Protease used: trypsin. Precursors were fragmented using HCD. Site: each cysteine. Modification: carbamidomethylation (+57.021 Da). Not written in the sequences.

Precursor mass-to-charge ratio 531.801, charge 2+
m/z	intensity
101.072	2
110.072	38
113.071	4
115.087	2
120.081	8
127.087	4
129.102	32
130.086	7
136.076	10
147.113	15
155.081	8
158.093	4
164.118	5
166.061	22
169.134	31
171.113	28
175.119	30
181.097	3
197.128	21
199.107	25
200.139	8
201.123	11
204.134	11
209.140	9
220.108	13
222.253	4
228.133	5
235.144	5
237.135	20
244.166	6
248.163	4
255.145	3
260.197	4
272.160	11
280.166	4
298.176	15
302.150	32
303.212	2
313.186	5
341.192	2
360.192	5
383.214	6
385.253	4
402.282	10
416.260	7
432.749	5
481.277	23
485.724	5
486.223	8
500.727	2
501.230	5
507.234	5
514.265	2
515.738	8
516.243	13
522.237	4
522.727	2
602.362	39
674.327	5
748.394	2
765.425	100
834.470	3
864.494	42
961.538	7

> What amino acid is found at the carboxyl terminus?
R = arginine.

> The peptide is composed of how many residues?
Residues: 9.

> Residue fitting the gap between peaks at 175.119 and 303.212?
The gap amounts to 128.093; the matching residue is lysine (K) at residue mass 128.095.

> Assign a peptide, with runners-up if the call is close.
TPVYAEVKR - 0.99

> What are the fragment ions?
Imm-Y at 136.076 | y1-NH3 at 158.093 | internal PV-CO at 169.134 | a2 at 171.113 | y1 at 175.119 | b2-H2O at 181.097 | internal PV at 197.128 | b2 at 199.107 | b3-H2O at 280.166 | b3 at 298.176 | y2 at 303.212 | internal PVY at 360.192 | y6 2+ at 383.214 | y3-NH3 at 385.253 | y3 at 402.282 | y7 2+ at 432.749 | y8 2+ at 481.277 | b5-H2O at 514.265 | y5 at 602.362 | y6-NH3 at 748.394 | y6 at 765.425 | y7 at 864.494 | y8 at 961.538

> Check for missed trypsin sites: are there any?
1 left uncut: after K8.

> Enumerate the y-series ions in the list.
y1, y2, y3, y5, y6, y7 and y8.

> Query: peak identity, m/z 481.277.
m/z 481.277 is identified as y8 2+, representing the last 8 residues (PVYAEVKR), charge 2+.

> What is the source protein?
Protein argonaute-4 (AGO4, Q9HCK5), residues 518 to 526; the same sequence is also encoded elsewhere (other genes: 3).